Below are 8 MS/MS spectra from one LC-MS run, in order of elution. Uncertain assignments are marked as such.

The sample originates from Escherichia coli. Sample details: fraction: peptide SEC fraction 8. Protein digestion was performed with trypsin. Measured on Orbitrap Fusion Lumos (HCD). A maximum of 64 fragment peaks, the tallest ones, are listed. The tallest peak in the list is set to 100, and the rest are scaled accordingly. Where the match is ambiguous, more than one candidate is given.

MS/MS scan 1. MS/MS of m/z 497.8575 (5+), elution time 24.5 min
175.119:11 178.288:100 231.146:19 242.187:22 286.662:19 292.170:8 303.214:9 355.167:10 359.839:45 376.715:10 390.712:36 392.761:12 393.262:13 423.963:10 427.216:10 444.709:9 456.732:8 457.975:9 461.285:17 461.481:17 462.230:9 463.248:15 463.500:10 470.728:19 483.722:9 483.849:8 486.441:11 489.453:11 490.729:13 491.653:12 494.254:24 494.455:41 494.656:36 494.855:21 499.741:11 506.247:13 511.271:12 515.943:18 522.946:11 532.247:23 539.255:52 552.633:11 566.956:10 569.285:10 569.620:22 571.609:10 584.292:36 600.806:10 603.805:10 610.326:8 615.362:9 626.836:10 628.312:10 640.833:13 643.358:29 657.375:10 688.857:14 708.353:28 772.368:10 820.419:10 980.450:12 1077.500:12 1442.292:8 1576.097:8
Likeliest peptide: IRFPEHC(+57.02)GIGIKPC(+57.02)SEE(+14.02)GTKR
Match probability: 45%
Other candidates: IRFPEHC(+57.02)GIGIKPC(+57.02)SE(+14.02)EGTKR - 45%
Neutral mass: 2484.251 Da
Peak identities for the first candidate:
175.119 11 y_1
178.288 100 ?
231.146 19 y_4²⁺
242.187 22 ?
286.662 19 ?
292.170 8 ?
303.214 9 y_2
355.167 10 ?
359.839 45 y_9³⁺
376.715 10 ?
390.712 36 b_6²⁺
392.761 12 ?
393.262 13 ?
423.963 10 ?
427.216 10 ?
444.709 9 ?
456.732 8 ?
457.975 9 ?
461.285 17 y_4
461.481 17 ?
462.230 9 ?
463.248 15 ?
463.500 10 ?
470.728 19 b_7²⁺
483.722 9 ?
483.849 8 ?
486.441 11 ?
489.453 11 ?
490.729 13 y_8²⁺
491.653 12 ?
494.254 24 prec-H2O⁵⁺
494.455 41 prec-NH3⁵⁺
494.656 36 prec-NH3⁵⁺ iso1
494.855 21 prec-NH3⁵⁺ iso2
499.741 11 ?
506.247 13 ?
511.271 12 ?
515.943 18 y_14³⁺
522.946 11 ?
532.247 23 ?
539.255 52 y_9²⁺
552.633 11 ?
566.956 10 ?
569.285 10 y_15³⁺
569.620 22 ?
571.609 10 ?
584.292 36 b_10²⁺
600.806 10 ?
603.805 10 ?
610.326 8 ?
615.362 9 a_5
626.836 10 ?
628.312 10 ?
640.833 13 b_11²⁺
643.358 29 b_5
657.375 10 ?
688.857 14 ?
708.353 28 ?
772.368 10 ?
820.419 10 y_7
980.450 12 y_8
1077.500 12 y_9
1442.292 8 ?
1576.097 8 ?

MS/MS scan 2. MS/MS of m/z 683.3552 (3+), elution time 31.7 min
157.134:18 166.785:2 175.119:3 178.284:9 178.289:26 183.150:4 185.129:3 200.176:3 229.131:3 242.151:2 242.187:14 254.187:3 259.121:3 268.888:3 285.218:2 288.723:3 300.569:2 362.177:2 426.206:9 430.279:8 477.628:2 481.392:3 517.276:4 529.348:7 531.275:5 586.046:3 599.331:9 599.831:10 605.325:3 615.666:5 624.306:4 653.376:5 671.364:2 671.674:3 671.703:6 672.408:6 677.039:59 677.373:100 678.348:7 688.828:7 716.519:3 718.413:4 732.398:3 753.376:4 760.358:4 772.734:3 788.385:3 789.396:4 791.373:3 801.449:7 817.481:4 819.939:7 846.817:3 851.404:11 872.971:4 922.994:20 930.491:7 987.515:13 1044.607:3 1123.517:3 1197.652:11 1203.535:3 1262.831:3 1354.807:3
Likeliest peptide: AGKEEAHGAPLGEEE(+14.02)VALAR
Match probability: 40%
Neutral mass: 2047.044 Da
Peak identities:
157.134 18 ?
166.785 2 ?
175.119 3 y_1
178.284 9 ?
178.289 26 ?
183.150 4 ?
185.129 3 ?
200.176 3 ?
229.131 3 y_2-NH3
242.151 2 ?
242.187 14 ?
254.187 3 ?
259.121 3 ?
268.888 3 ?
285.218 2 ?
288.723 3 ?
300.569 2 ?
362.177 2 b_7²⁺
426.206 9 b_9²⁺
430.279 8 y_4
477.628 2 ?
481.392 3 ?
517.276 4 ?
529.348 7 y_5
531.275 5 b_11²⁺
586.046 3 ?
599.331 9 y_11²⁺
599.831 10 y_11²⁺ iso1
605.325 3 ?
615.666 5 ?
624.306 4 b_13²⁺
653.376 5 ?
671.364 2 ?
671.674 3 ?
671.703 6 ?
672.408 6 y_6
677.039 59 ?
677.373 100 ?
678.348 7 ?
688.828 7 b_14²⁺
716.519 3 ?
718.413 4 ?
732.398 3 ?
753.376 4 ?
760.358 4 b_15²⁺
772.734 3 ?
788.385 3 ?
789.396 4 ?
791.373 3 ?
801.449 7 y_7
817.481 4 ?
819.939 7 ?
846.817 3 ?
851.404 11 b_9
872.971 4 ?
922.994 20 ?
930.491 7 y_8
987.515 13 y_9
1044.607 3 ?
1123.517 3 ?
1197.652 11 y_11
1203.535 3 ?
1262.831 3 ?
1354.807 3 ?

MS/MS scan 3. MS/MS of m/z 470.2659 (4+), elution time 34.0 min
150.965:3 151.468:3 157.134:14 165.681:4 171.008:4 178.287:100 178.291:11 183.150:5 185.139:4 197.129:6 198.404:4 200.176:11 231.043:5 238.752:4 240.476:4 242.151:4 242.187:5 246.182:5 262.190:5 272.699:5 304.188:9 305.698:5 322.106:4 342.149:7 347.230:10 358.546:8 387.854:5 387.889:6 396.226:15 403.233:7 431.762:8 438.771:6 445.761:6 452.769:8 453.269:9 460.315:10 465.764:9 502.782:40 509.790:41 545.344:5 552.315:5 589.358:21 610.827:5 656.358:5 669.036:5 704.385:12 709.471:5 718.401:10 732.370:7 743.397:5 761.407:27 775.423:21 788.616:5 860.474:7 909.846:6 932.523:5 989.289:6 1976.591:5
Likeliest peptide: VKHPSE(+14.02)IVNVGDEITVK
Match probability: 60%
Other candidates: VK(+14.02)HPSEIVNVGDEITVK - 25%
Neutral mass: 1877.034 Da
Peak identities for the first candidate:
150.965 3 ?
151.468 3 ?
157.134 14 ?
165.681 4 ?
171.008 4 ?
178.287 100 ?
178.291 11 ?
183.150 5 ?
185.139 4 ?
197.129 6 ?
198.404 4 ?
200.176 11 a_2
231.043 5 ?
238.752 4 ?
240.476 4 ?
242.151 4 ?
242.187 5 ?
246.182 5 y_2
262.190 5 ?
272.699 5 ?
304.188 9 ?
305.698 5 ?
322.106 4 ?
342.149 7 ?
347.230 10 y_3
358.546 8 ?
387.854 5 ?
387.889 6 ?
396.226 15 ?
403.233 7 b_7²⁺
431.762 8 ?
438.771 6 ?
445.761 6 ?
452.769 8 b_8²⁺
453.269 9 ?
460.315 10 y_4
465.764 9 prec-H2O⁴⁺
502.782 40 ?
509.790 41 b_9²⁺
545.344 5 ?
552.315 5 ?
589.358 21 y_5
610.827 5 ?
656.358 5 y_12-H2O²⁺
669.036 5 ?
704.385 12 y_6
709.471 5 ?
718.401 10 ?
732.370 7 ?
743.397 5 y_7-H2O
761.407 27 y_7
775.423 21 ?
788.616 5 ?
860.474 7 y_8
909.846 6 ?
932.523 5 ?
989.289 6 ?
1976.591 5 ?

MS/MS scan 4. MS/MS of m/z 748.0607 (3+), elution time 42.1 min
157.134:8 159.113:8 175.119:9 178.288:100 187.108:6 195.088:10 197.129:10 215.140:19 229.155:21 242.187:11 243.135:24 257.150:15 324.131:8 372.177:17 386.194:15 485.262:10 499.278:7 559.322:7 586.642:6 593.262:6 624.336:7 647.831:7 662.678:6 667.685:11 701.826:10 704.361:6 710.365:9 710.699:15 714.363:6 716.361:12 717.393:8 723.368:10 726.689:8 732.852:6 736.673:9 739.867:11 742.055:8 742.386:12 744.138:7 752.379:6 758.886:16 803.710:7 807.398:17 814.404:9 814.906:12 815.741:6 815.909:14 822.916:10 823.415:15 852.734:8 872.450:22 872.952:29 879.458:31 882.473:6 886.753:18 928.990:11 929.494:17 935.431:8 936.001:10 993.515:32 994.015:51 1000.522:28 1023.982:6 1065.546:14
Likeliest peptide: LEEIIQAHDGHNLNVQLE(+14.02)R
Match probability: 35%
Neutral mass: 2241.160 Da
Peak identities:
157.134 8 ?
159.113 8 ?
175.119 9 y_1
178.288 100 ?
187.108 6 ?
195.088 10 ?
197.129 10 ?
215.140 19 a_2
229.155 21 ?
242.187 11 ?
243.135 24 b_2
257.150 15 ?
324.131 8 int(AHD)
372.177 17 b_3
386.194 15 ?
485.262 10 b_4
499.278 7 ?
559.322 7 y_4
586.642 6 ?
593.262 6 ?
624.336 7 y_16³⁺
647.831 7 ?
662.678 6 ?
667.685 11 ?
701.826 10 ?
704.361 6 ?
710.365 9 y_18³⁺
710.699 15 y_18³⁺ iso1
714.363 6 y_12-H2O²⁺
716.361 12 ?
717.393 8 ?
723.368 10 y_12²⁺
726.689 8 ?
732.852 6 ?
736.673 9 ?
739.867 11 ?
742.055 8 prec-H2O³⁺
742.386 12 prec-NH3³⁺
744.138 7 ?
752.379 6 ?
758.886 16 y_13²⁺
803.710 7 ?
807.398 17 ?
814.404 9 y_14-NH3²⁺
814.906 12 y_14-NH3²⁺ iso1
815.741 6 ?
815.909 14 ?
822.916 10 y_14²⁺
823.415 15 y_14²⁺ iso1
852.734 8 ?
872.450 22 ?
872.952 29 ?
879.458 31 y_15²⁺
882.473 6 ?
886.753 18 ?
928.990 11 ?
929.494 17 ?
935.431 8 ?
936.001 10 y_16²⁺
993.515 32 ?
994.015 51 ?
1000.522 28 y_17²⁺
1023.982 6 ?
1065.546 14 ?

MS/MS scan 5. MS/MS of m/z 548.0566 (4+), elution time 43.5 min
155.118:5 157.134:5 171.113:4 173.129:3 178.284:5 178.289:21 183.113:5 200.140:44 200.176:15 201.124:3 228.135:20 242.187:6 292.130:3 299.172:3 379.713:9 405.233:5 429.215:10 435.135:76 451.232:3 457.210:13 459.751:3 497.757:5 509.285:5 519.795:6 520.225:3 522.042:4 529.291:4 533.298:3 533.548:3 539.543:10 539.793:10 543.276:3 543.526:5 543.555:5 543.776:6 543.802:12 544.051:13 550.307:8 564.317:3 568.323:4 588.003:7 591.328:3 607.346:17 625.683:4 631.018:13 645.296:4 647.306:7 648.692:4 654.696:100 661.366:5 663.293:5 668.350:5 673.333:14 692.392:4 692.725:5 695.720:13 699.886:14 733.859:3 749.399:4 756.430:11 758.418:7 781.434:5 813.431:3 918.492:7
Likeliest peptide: NLAELHIGQPVVHLE(+14.02)HGVGR
Match probability: 80%
Neutral mass: 2188.197 Da
Peak identities:
155.118 5 ?
157.134 5 ?
171.113 4 int(IG)
173.129 3 ?
178.284 5 ?
178.289 21 ?
183.113 5 ?
200.140 44 a_2
200.176 15 ?
201.124 3 ?
228.135 20 b_2
242.187 6 ?
292.130 3 ?
299.172 3 b_3
379.713 9 ?
405.233 5 y_11³⁺
429.215 10 ?
435.135 76 ?
451.232 3 int(AELH)
457.210 13 ?
459.751 3 y_8²⁺
497.757 5 ?
509.285 5 y_9²⁺
519.795 6 ?
520.225 3 ?
522.042 4 ?
529.291 4 ?
533.298 3 ?
533.548 3 ?
539.543 10 ?
539.793 10 ?
543.276 3 ?
543.526 5 ?
543.555 5 prec-H2O⁴⁺
543.776 6 ?
543.802 12 prec-NH3⁴⁺
544.051 13 prec-NH3⁴⁺ iso1
550.307 8 y_15³⁺
564.317 3 ?
568.323 4 ?
588.003 7 y_16³⁺
591.328 3 ?
607.346 17 y_11²⁺
625.683 4 ?
631.018 13 y_17³⁺
645.296 4 ?
647.306 7 ?
648.692 4 ?
654.696 100 y_18³⁺
661.366 5 ?
663.293 5 ?
668.350 5 y_6
673.333 14 ?
692.392 4 y_19³⁺
692.725 5 y_19³⁺ iso1
695.720 13 ?
699.886 14 y_13²⁺
733.859 3 ?
749.399 4 ?
756.430 11 y_14²⁺
758.418 7 ?
781.434 5 y_7
813.431 3 ?
918.492 7 y_8

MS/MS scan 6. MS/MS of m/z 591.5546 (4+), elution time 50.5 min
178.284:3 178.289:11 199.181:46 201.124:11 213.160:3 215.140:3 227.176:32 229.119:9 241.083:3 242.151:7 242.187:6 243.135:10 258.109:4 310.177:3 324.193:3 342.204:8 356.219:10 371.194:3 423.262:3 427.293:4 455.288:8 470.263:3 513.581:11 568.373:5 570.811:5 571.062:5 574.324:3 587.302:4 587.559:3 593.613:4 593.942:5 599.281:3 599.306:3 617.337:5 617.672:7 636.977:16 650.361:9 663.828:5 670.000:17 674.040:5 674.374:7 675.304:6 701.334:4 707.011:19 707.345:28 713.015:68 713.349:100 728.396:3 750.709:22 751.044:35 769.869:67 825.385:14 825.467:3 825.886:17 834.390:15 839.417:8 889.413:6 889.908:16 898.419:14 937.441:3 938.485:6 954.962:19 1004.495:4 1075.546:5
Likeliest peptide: ILEVLQEPDNHHVSAE(+14.02)DLYK
Match probability: 60%
Other candidates: ILEVLQEPDNHHVSAED(+14.02)LYK - 25%
Neutral mass: 2362.189 Da
Peak identities for the first candidate:
178.284 3 ?
178.289 11 ?
199.181 46 a_2
201.124 11 int(EV-CO)
213.160 3 int(VL)
215.140 3 int(LE-CO)
227.176 32 b_2
229.119 9 int(EV)
241.083 3 ?
242.151 7 int(LQ)
242.187 6 ?
243.135 10 int(LE)
258.109 4 int(QE)
310.177 3 y_2
324.193 3 int(LEV-H2O)
342.204 8 int(LEV)
356.219 10 b_3
371.194 3 int(LQE)
423.262 3 y_3
427.293 4 a_4
455.288 8 b_4
470.263 3 int(EVLQ)
513.581 11 y_13³⁺
568.373 5 b_5
570.811 5 ?
571.062 5 ?
574.324 3 ?
587.302 4 prec-NH3⁴⁺
587.559 3 ?
593.613 4 ?
593.942 5 ?
599.281 3 y_15³⁺
599.306 3 ?
617.337 5 ?
617.672 7 ?
636.977 16 y_16³⁺
650.361 9 ?
663.828 5 y_11²⁺
670.000 17 y_17³⁺
674.040 5 ?
674.374 7 ?
675.304 6 ?
701.334 4 ?
707.011 19 ?
707.345 28 ?
713.015 68 y_18³⁺
713.349 100 y_18³⁺ iso1
728.396 3 ?
750.709 22 y_19³⁺
751.044 35 y_19³⁺ iso1
769.869 67 y_13²⁺
825.385 14 y_14-H2O²⁺
825.467 3 b_7
825.886 17 y_14-H2O²⁺ iso1
834.390 15 y_14²⁺
839.417 8 y_7
889.413 6 y_15-H2O²⁺
889.908 16 y_15-NH3²⁺
898.419 14 y_15²⁺
937.441 3 ?
938.485 6 y_8
954.962 19 y_16²⁺
1004.495 4 y_17²⁺
1075.546 5 y_9

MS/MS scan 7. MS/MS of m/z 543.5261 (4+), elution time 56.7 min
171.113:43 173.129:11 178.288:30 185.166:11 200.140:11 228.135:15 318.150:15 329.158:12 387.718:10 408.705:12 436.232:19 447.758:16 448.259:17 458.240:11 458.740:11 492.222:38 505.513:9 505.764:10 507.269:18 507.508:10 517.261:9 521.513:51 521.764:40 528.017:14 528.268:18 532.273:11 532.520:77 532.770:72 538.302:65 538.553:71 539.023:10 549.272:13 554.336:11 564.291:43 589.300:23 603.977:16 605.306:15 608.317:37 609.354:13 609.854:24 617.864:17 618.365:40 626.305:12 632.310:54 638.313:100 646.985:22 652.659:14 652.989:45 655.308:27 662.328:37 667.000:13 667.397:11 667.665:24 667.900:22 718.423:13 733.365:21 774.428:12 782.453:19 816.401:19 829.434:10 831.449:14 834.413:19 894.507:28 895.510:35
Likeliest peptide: GLM(+15.99)AKPDGSIIETPITANFR, carrying an aluminium ion in place of three protons (+23.958 Da) at an undetermined site
Match probability: 40%
Neutral mass: 2170.075 Da
Peak identities:
171.113 43 b_2
173.129 11 ?
178.288 30 ?
185.166 11 ?
200.140 11 ?
228.135 15 ?
318.150 15 b_3
329.158 12 ?
387.718 10 ?
408.705 12 ?
436.232 19 y_3
447.758 16 ?
448.259 17 ?
458.240 11 ?
458.740 11 ?
492.222 38 ?
505.513 9 ?
505.764 10 ?
507.269 18 y_4
507.508 10 ?
517.261 9 ?
521.513 51 ?
521.764 40 ?
528.017 14 ?
528.268 18 ?
532.273 11 ?
532.520 77 ?
532.770 72 ?
538.302 65 ?
538.553 71 ?
539.023 10 prec-H2O⁴⁺
549.272 13 ?
554.336 11 ?
564.291 43 ?
589.300 23 ?
603.977 16 ?
605.306 15 ?
608.317 37 y_5
609.354 13 ?
609.854 24 ?
617.864 17 ?
618.365 40 ?
626.305 12 ?
632.310 54 ?
638.313 100 ?
646.985 22 ?
652.659 14 ?
652.989 45 ?
655.308 27 ?
662.328 37 ?
667.000 13 ?
667.397 11 ?
667.665 24 y_18³⁺
667.900 22 ?
718.423 13 ?
733.365 21 ?
774.428 12 ?
782.453 19 ?
816.401 19 ?
829.434 10 ?
831.449 14 ?
834.413 19 ?
894.507 28 ?
895.510 35 ?

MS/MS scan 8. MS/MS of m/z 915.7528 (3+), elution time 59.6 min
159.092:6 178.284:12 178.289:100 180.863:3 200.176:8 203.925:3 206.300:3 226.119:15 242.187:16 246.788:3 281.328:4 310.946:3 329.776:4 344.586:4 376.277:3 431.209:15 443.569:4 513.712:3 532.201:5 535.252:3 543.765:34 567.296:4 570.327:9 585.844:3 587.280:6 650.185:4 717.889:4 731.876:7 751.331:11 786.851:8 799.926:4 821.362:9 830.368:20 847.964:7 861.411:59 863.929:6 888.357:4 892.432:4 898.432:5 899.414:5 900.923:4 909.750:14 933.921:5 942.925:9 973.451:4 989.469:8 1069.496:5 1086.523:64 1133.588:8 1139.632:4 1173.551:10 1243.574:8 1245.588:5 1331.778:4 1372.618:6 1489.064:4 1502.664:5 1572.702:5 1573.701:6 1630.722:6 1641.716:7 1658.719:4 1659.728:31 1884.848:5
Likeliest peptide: GNWQLVMHNYEEASPQPC(+57.02)AMNLR
Match probability: 90%
Elemental formula: C117H177N35O36S3 | Calculated monoisotopic mass: 2744.2258 Da | Mass error: +3.9 ppm | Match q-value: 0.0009 | Neutral mass: 2744.237 Da
Peak identities:
159.092 6 Imm-W
178.284 12 ?
178.289 100 ?
180.863 3 ?
200.176 8 ?
203.925 3 ?
206.300 3 ?
226.119 15 int(PQ)
242.187 16 ?
246.788 3 ?
281.328 4 ?
310.946 3 ?
329.776 4 ?
344.586 4 ?
376.277 3 ?
431.209 15 y_7²⁺
443.569 4 ?
513.712 3 ?
532.201 5 ?
535.252 3 y_9-NH3²⁺
543.765 34 y_9²⁺
567.296 4 ?
570.327 9 ?
585.844 3 ?
587.280 6 y_10²⁺
650.185 4 ?
717.889 4 ?
731.876 7 ?
751.331 11 b_12²⁺
786.851 8 b_13²⁺
799.926 4 ?
821.362 9 b_14-H2O²⁺
830.368 20 b_14²⁺
847.964 7 ?
861.411 59 y_7
863.929 6 ?
888.357 4 ?
892.432 4 ?
898.432 5 ?
899.414 5 ?
900.923 4 ?
909.750 14 prec-H2O³⁺
933.921 5 b_16-H2O²⁺
942.925 9 b_16²⁺
973.451 4 ?
989.469 8 y_8
1069.496 5 y_9-NH3
1086.523 64 y_9
1133.588 8 ?
1139.632 4 ?
1173.551 10 y_10
1243.574 8 b_10
1245.588 5 ?
1331.778 4 ?
1372.618 6 b_11
1489.064 4 ?
1502.664 5 ?
1572.702 5 b_13
1573.701 6 b_13 iso1
1630.722 6 ?
1641.716 7 b_14-H2O
1658.719 4 ?
1659.728 31 b_14
1884.848 5 b_16